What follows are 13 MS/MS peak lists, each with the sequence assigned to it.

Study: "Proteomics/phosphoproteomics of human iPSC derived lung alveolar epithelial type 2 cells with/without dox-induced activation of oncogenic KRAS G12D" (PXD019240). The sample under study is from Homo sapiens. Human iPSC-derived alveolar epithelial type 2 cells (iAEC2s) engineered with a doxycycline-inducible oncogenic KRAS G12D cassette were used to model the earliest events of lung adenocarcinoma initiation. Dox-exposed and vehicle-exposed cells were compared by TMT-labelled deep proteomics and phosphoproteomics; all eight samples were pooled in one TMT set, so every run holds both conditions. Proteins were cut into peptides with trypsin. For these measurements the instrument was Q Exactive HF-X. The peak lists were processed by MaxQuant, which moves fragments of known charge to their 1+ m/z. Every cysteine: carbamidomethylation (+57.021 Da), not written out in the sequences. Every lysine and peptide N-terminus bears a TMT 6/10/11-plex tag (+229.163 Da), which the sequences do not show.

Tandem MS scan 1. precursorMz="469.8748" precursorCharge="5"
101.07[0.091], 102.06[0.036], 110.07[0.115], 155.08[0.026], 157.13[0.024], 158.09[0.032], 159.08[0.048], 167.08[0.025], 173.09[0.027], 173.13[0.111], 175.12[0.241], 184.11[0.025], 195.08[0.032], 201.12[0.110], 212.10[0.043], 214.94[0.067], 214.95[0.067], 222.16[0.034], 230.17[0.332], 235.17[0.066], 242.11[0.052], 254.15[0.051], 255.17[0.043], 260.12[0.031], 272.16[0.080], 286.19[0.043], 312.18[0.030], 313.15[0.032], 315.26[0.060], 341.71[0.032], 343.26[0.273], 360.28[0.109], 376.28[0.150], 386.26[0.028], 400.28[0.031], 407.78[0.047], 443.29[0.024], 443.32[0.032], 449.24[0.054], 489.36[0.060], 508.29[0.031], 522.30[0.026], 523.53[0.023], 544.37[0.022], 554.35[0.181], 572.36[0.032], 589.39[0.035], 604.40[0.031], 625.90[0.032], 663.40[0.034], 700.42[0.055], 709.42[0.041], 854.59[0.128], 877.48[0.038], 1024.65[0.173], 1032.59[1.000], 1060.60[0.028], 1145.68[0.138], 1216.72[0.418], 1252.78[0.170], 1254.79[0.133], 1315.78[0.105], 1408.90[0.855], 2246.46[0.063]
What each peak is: y6+ = 1032.59; y8+ = 1216.72; tag ion = 230.17; b1+ = 343.26; y1+ = 175.12; b3-H2O+ = 554.35; y7+ = 1145.68; imm(H) = 110.07; int TV-CO = 173.13; int TV = 201.12; y9+ = 1315.78; imm(Q) = 101.07; int ATV = 272.16; a1+ = 315.26; b4+ = 700.42; y3+ = 449.24; int SAT-H2O = 242.11; int ATV-H2O = 254.15; int AS = 159.08; imm(E) = 102.06; y1-NH3+ = 158.09; b3+ = 572.36; a2+ = 443.32; y6-NH3++ = 508.29; int SAT = 260.12; y2+ = 312.18; int AT = 173.09; int AT-H2O = 155.08; a3+ = 544.37
Match: LQTQASATVAIPKEHHR [99%]
Calculated mass: 2344.3381 Da; Precursor mass error: -0.2 ppm; Intensity explained: 58%; Neutral mass: 2344.338 Da

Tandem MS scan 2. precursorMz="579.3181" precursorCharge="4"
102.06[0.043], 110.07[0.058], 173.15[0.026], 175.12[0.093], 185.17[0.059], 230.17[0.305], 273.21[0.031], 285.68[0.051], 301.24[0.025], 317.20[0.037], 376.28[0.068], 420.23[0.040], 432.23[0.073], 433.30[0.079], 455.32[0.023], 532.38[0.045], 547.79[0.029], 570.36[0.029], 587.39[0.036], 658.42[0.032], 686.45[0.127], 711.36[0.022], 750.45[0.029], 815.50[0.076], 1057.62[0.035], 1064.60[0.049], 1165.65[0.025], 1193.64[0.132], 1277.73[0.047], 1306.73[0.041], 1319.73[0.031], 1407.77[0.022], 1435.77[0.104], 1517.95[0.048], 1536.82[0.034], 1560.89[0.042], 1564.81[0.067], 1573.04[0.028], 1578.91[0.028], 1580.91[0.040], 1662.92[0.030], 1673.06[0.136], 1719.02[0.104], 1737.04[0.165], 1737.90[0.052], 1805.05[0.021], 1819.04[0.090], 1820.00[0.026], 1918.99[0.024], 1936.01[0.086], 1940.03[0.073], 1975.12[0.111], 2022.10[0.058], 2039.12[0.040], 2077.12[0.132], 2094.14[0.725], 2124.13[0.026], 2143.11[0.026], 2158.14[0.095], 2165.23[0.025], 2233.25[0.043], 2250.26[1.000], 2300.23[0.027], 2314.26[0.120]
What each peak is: tag ion = 230.17; b7+ = 1193.64; y4-CH4SO+ = 686.45; precursor+ = 2314.26; b9+ = 1435.77; y1+ = 175.12; y12-CH4SO+ = 1819.04; y5-CH4SO+ = 815.50; b2+ = 432.23; b10+ = 1564.81; b6+ = 1064.60; y2+ = 532.38; imm(E) = 102.06; b8+ = 1306.73; b1+ = 317.20; y7-CH4SO+ = 1057.62; a10+ = 1536.82; y4+ = 750.45; a7+ = 1165.65; a9+ = 1407.77
Match: SDTSSKEIEEAM(+15.99)KR [90%]
Calculated mass: 2313.2455 Da; Precursor mass error: -0.9 ppm; Intensity explained: 28%; Neutral mass: 2313.243 Da

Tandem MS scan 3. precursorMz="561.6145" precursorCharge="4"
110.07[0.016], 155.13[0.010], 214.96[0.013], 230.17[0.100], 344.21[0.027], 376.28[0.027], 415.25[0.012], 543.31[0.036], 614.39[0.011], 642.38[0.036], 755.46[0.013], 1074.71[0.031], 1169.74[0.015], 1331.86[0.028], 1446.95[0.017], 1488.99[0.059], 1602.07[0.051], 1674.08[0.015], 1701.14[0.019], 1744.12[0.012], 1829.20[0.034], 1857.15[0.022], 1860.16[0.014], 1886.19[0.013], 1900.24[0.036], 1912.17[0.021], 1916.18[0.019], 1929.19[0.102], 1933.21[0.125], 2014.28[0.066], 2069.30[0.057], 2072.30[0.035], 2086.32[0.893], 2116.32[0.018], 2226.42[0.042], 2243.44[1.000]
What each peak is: precursor+ = 2243.44; tag ion = 230.17; y8+ = 1488.99; y9+ = 1602.07; y13+ = 1900.24; b5+ = 642.38; b4+ = 543.31; y12+ = 1829.20; y6+ = 1074.71; y1+ = 376.28; b1+ = 344.21; y10+ = 1701.14; b8+ = 1169.74; b6+ = 755.46; b2+ = 415.25; a5+ = 614.39
Match: NAGAVIGKGGKNIK [90%]
Calculated mass: 2242.4297 Da; Precursor mass error: -0.3 ppm; Intensity explained: 49%; Neutral mass: 2242.429 Da

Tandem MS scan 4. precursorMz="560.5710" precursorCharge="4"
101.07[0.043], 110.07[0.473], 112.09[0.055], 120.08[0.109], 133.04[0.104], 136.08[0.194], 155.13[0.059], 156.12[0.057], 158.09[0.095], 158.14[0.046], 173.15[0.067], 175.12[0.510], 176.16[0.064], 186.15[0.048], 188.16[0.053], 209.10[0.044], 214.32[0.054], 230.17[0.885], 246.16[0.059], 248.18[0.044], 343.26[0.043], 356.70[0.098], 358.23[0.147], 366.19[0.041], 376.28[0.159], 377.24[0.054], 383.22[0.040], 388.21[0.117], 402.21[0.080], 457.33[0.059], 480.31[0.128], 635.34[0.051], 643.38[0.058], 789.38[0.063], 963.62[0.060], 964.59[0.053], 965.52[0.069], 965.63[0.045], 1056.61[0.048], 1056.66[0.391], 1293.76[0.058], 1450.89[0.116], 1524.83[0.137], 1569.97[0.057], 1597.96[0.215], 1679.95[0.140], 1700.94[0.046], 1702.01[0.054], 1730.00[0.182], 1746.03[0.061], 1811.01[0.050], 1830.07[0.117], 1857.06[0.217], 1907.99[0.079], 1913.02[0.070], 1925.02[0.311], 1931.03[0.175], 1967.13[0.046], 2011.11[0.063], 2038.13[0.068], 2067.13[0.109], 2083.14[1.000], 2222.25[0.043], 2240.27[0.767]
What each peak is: tag ion = 230.17; y1+ = 175.12; imm(H) = 110.07; b9+ = 1857.06; b7+ = 1597.96; b6+ = 1450.89; imm(F) = 120.08; y1-NH3+ = 158.09; y6+ = 789.38; y2+ = 246.16; a7+ = 1569.97; imm(R-NH3) = 112.09; b1+ = 377.24; b4+ = 964.59; imm(Q) = 101.07; y3-NH3+ = 366.19; y3+ = 383.22
Match: FKTEKEFMQHAR [99%]
Calculated mass: 2238.2552 Da; Precursor mass error: -0.1 ppm; Intensity explained: 34%; Neutral mass: 2238.255 Da

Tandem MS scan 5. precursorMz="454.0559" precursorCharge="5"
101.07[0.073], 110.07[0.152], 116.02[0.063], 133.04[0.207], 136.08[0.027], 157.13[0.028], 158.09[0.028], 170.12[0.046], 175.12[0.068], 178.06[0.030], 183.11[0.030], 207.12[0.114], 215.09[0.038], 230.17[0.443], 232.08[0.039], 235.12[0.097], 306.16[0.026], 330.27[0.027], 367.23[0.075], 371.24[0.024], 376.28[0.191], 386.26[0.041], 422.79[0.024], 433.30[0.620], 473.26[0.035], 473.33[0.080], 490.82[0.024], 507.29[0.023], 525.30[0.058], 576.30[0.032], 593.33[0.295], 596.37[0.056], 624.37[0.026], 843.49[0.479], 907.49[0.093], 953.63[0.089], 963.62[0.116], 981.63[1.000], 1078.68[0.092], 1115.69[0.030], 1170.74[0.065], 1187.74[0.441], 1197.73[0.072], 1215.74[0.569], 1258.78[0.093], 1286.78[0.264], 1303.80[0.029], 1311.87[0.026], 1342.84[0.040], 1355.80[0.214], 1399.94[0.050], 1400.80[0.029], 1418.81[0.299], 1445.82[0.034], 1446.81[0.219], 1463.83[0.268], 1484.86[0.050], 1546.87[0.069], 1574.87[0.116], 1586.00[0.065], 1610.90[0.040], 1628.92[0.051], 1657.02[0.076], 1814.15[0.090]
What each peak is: b5+ = 981.63; y2+ = 433.30; b7+ = 1215.74; tag ion = 230.17; a7+ = 1187.74; a9+ = 1418.81; y3+ = 593.33; b8+ = 1286.78; b9+ = 1446.81; imm(C(cam)) = 133.04; y1+ = 376.28; imm(H) = 110.07; b5-H2O+ = 963.62; b10+ = 1574.87; int PH-CO = 207.12; int PH = 235.12; a8+ = 1258.78; b6+ = 1078.68; a5+ = 953.63; b1+ = 367.23; imm(Q) = 101.07; b7-H2O+ = 1197.73; a10+ = 1546.87; b3+ = 525.30; a4+ = 596.37; int AC = 232.08; y3-NH3+ = 576.30; b4+ = 624.37; int PHA = 306.16; b3-H2O+ = 507.29
Match: HTGVKPHACQVCGK [99%]
Calculated mass: 2265.2443 Da; Precursor mass error: -0.5 ppm; Intensity explained: 72%; Neutral mass: 2265.243 Da

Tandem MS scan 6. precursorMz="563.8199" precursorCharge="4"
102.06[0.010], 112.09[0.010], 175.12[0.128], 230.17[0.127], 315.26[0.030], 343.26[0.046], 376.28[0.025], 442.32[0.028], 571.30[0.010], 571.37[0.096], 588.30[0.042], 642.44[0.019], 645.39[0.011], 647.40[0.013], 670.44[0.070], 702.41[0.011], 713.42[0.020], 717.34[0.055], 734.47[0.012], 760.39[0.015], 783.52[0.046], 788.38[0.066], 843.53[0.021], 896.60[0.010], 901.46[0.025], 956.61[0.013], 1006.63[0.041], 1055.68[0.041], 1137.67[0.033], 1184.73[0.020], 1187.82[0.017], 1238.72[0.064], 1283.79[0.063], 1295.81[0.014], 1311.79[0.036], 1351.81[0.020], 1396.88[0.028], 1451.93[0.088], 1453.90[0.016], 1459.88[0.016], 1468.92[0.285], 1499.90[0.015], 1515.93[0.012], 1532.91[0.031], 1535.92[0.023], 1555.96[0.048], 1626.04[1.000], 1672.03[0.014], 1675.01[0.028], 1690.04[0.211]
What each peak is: tag ion = 230.17; b5+ = 788.38; y7+ = 1238.72; b4+ = 717.34; b3+ = 588.30; y5+ = 1006.63; y6+ = 1137.67; b6+ = 901.46; y1+ = 376.28; y10+ = 1535.92; y8+ = 1351.81; a5+ = 760.39; imm(E) = 102.06
Match: GWDEALLTMSKGEK [90%]
Calculated mass: 2251.2491 Da; Precursor mass error: +0.6 ppm; Intensity explained: 18%; Neutral mass: 2251.250 Da

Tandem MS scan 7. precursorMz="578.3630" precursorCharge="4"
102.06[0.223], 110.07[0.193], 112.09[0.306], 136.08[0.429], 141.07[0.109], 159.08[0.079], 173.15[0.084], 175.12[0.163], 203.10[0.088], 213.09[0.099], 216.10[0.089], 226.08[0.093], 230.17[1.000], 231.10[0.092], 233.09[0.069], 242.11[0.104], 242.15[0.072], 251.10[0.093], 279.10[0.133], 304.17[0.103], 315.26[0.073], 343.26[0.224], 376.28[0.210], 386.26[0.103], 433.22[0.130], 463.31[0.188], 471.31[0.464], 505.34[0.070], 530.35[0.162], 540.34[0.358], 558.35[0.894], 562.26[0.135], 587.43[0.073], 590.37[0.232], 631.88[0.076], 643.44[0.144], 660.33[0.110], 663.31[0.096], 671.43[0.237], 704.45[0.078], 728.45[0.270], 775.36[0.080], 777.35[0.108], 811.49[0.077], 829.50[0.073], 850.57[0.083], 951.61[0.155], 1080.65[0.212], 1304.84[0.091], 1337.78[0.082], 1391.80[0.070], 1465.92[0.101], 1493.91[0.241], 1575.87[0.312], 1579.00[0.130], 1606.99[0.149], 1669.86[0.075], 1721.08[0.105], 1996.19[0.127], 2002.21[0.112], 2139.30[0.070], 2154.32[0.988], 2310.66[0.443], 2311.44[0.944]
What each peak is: tag ion = 230.17; b7+ = 1493.91; imm(E) = 102.06; y1+ = 376.28; imm(H) = 110.07; y2+ = 463.31; b8+ = 1606.99; a8+ = 1579.00; a7+ = 1465.92; y4+ = 704.45; b1+ = 587.43
Match: KGPHEKELLQSK [90%]
Calculated mass: 2309.4242 Da; Precursor mass error: -0.6 ppm; Intensity explained: 20%; Neutral mass: 2309.423 Da

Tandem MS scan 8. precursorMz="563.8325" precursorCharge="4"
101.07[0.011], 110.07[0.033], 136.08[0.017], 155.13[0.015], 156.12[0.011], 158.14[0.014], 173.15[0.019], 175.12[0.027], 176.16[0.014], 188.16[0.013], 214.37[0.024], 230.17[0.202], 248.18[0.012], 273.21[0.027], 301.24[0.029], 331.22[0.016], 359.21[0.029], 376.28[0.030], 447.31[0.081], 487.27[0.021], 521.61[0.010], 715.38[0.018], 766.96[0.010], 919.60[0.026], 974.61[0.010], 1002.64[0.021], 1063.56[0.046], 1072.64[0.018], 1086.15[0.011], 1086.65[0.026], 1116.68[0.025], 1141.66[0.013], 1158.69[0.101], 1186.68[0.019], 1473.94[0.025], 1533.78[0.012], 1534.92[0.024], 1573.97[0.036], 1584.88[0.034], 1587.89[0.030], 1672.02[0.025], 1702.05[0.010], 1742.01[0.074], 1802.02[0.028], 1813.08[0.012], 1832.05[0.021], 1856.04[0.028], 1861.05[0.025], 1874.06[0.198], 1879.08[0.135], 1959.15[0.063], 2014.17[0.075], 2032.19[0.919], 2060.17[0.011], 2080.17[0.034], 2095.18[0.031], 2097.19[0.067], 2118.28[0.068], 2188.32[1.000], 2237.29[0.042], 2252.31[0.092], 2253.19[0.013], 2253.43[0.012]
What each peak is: tag ion = 230.17; a6+ = 1158.69; precursor+ = 2252.31; y2+ = 447.31; b9-CH4SO+ = 1742.01; y1+ = 376.28; b1+ = 359.21; y4+ = 919.60; y7-CH4SO+ = 1473.94; y6-CH4SO+ = 1116.68; b2+ = 487.27; y5-CH4SO+ = 1002.64; b6+ = 1186.68; b4+ = 715.38; b5+ = 1072.64; a1+ = 331.22; imm(Q) = 101.07; y9-CH4SO+ = 1702.05
Match: EQVEKNM(+15.99)KDAK [90%]
Calculated mass: 2251.3017 Da; Precursor mass error: -0.4 ppm; Intensity explained: 20%; Neutral mass: 2251.301 Da

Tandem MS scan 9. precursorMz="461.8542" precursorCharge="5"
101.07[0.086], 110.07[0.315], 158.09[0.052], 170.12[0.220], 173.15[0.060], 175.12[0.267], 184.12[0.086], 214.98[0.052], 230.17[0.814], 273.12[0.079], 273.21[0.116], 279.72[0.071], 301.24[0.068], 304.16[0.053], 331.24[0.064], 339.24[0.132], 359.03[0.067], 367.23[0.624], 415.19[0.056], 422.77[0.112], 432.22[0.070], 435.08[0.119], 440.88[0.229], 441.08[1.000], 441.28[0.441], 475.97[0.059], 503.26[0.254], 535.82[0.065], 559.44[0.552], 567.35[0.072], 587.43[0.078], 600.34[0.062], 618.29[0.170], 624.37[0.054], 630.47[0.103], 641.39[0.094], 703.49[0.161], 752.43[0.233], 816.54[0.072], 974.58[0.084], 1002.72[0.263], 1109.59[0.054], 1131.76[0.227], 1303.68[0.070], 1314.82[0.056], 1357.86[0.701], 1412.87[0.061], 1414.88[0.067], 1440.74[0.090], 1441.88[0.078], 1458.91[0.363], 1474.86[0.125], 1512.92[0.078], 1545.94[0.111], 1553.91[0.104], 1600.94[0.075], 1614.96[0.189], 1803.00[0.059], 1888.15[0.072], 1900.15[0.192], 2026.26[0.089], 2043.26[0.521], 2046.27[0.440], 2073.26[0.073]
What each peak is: tag ion = 230.17; b1+ = 367.23; imm(H) = 110.07; y1+ = 175.12; y4+ = 503.26; b5+ = 752.43; y5+ = 618.29; a1+ = 339.24; b9+ = 1474.86; y10+ = 1440.74; b1++ = 184.12; imm(Q) = 101.07; int SGQ = 273.12; b3+ = 567.35; y3+ = 432.22; y9+ = 1303.68; b12+ = 1803.00; y3-NH3+ = 415.19; b4+ = 624.37; y2+ = 304.16; y1-NH3+ = 158.09
Match: HISGQLHKDNVDAQER [99%]
Calculated mass: 2304.2340 Da; Precursor mass error: +0.3 ppm; Intensity explained: 33%; Neutral mass: 2304.235 Da

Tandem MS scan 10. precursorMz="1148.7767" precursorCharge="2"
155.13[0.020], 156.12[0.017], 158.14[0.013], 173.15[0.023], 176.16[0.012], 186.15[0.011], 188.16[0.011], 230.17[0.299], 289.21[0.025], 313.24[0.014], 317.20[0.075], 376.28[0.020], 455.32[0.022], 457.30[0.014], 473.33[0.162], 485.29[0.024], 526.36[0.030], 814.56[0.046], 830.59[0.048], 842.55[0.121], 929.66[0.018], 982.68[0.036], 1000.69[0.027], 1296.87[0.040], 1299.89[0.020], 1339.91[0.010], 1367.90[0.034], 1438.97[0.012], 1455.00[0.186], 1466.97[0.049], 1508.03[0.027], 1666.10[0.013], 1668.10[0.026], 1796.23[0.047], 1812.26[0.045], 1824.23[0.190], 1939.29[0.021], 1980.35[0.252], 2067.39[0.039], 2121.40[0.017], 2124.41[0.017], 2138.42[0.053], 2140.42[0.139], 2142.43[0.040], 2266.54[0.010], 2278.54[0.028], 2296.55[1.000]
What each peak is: precursor+ = 2296.55; tag ion = 230.17; y10+ = 1980.35; b9+ = 1824.23; y7+ = 1455.00; y2+ = 473.33; b4+ = 842.55; b1+ = 317.20; b8+ = 1466.97; y3+ = 830.59; a9+ = 1796.23; a4+ = 814.56; y8+ = 1812.26; b6+ = 1296.87; int PKAVK = 982.68; b7+ = 1367.90; int PAK = 526.36; y5+ = 1000.69; a1+ = 289.21; b3+ = 485.29; y2-H2O+ = 455.32; y1+ = 376.28; y4+ = 929.66; a3+ = 457.30; a8+ = 1438.97; a7+ = 1339.91
Match: SPAKPKAVKPK [99%]
Calculated mass: 2295.5380 Da; Precursor mass error: +0.4 ppm; Intensity explained: 83%; Neutral mass: 2295.539 Da

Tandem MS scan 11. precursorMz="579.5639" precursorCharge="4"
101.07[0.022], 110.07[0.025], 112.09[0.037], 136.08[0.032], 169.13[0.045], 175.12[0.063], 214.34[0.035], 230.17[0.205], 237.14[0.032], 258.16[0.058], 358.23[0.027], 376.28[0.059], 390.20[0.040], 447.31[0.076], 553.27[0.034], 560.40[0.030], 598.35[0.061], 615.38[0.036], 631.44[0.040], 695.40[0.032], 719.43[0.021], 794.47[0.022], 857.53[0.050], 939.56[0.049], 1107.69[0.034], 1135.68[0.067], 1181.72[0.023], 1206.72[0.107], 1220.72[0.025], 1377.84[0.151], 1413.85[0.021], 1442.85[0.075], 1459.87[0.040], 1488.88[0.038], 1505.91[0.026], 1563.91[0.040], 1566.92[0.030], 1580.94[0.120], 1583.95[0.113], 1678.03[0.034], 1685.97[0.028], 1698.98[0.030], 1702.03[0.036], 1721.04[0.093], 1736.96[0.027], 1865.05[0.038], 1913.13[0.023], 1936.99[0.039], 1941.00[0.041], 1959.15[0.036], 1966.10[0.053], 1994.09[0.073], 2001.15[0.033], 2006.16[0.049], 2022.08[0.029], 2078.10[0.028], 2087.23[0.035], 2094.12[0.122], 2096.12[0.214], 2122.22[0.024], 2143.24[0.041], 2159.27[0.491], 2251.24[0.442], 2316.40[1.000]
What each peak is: tag ion = 230.17; b10+ = 1994.09; y1+ = 175.12; y2-CH4SO+ = 258.16; a10+ = 1966.10; b1+ = 390.20; b9+ = 1865.05; imm(R-NH3) = 112.09; b2+ = 553.27; imm(Y) = 136.08; y10-CH4SO+ = 1698.98
Match: CYPEIKEKEEM(+15.99)R [90%]
Calculated mass: 2314.2270 Da; Precursor mass error: -0.2 ppm; Intensity explained: 13%; Neutral mass: 2314.226 Da

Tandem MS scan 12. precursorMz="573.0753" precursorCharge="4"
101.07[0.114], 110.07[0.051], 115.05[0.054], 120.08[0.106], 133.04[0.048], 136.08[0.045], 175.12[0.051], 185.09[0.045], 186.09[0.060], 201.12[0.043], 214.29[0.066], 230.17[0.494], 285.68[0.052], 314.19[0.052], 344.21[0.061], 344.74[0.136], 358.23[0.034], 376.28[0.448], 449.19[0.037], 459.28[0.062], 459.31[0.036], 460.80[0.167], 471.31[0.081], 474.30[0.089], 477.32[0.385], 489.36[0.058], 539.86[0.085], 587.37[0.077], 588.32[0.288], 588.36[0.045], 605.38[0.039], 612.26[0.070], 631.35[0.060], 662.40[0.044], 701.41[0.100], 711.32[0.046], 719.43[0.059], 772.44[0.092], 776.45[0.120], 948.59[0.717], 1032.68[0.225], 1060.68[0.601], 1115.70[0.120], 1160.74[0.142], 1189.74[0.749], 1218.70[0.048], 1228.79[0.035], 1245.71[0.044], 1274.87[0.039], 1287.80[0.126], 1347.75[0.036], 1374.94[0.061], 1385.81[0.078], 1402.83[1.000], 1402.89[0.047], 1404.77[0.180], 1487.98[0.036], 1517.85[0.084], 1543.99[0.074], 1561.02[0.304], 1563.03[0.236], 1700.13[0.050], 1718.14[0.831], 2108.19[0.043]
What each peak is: tag ion = 230.17; b4+ = 588.32; y11+ = 1404.77; b5+ = 701.41; b6+ = 772.44; y12+ = 1517.85; b3+ = 459.28; y1+ = 175.12; y9+ = 1218.70; y10+ = 1347.75
Match: ASAELALGENSEVLKSGR [90%]
Calculated mass: 2288.2742 Da; Precursor mass error: -0.9 ppm; Intensity explained: 14%; Neutral mass: 2288.272 Da

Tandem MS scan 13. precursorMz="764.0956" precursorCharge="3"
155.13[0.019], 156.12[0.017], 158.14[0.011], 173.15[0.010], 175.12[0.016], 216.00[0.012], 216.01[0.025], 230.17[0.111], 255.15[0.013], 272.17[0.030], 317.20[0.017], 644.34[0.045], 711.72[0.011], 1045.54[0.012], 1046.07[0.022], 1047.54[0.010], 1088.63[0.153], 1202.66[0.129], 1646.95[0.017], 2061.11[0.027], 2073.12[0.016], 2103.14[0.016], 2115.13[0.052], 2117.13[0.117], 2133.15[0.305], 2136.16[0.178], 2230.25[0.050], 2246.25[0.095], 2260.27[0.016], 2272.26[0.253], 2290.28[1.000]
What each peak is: precursor+ = 2290.28; y8+ = 1088.63; b7+ = 1202.66; tag ion = 230.17; y6+ = 644.34; y2+ = 272.17; b1+ = 317.20; b9+ = 1646.95; y1+ = 175.12; y2-NH3+ = 255.15
Match: SNQNGKDSKPSSTPR [90%]
Calculated mass: 2289.2646 Da; Precursor mass error: +0.2 ppm; Intensity explained: 55%; Neutral mass: 2289.265 Da